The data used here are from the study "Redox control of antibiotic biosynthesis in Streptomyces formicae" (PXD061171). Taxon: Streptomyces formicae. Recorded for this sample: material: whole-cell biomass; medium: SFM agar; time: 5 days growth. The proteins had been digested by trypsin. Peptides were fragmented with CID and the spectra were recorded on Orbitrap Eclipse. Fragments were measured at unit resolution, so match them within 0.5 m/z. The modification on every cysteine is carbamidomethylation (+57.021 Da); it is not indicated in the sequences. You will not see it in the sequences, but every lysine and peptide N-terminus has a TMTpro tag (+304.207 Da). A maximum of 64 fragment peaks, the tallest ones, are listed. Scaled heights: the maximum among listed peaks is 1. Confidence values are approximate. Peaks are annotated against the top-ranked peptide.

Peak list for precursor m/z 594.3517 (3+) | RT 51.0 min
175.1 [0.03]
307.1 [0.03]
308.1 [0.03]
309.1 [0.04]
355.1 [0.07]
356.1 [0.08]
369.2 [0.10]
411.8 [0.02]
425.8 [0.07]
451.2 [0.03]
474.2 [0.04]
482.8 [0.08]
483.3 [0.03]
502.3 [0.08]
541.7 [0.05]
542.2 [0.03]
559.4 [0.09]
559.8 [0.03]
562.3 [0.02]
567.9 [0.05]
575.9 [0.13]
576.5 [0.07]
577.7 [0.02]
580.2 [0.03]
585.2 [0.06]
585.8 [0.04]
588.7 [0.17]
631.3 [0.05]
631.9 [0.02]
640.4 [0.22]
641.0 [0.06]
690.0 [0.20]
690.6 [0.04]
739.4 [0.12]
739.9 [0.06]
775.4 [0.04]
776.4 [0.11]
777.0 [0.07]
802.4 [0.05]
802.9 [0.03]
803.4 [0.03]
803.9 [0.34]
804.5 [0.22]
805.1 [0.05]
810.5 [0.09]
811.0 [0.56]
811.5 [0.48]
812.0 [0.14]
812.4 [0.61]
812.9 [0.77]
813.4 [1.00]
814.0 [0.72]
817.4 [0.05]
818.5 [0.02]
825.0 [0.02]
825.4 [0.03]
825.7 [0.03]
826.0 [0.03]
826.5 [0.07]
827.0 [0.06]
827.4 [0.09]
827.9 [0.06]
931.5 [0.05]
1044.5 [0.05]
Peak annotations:
ion	m/z
y1 +R	175.1
y4 +VVE	502.3
y5 +E	631.3
y7 +GE	817.4
y8 +N	931.5
y9 +I	1044.5
b1^2 +K	369.2
b5^2	575.9
b6^2 +E	640.4
b7^2 +V	690.0
b8^2 +V	739.4
b9^2 +E	803.9
prec-18^3	588.7
y7 13C	818.5
Matches:
#1 KINGEEVVER, probability 0.99
Modified residues: only the fixed ones
Calculated monoisotopic mass: 1780.0340 Da
Error: -0.4 ppm
Source protein: NADH dehydrogenase (KY5_0937, A0A291Q392)
Location: 93-102
Species: Streptomyces formicae
Measured neutral mass: 1780.033 Da
Stretches of unproven order: G4-E5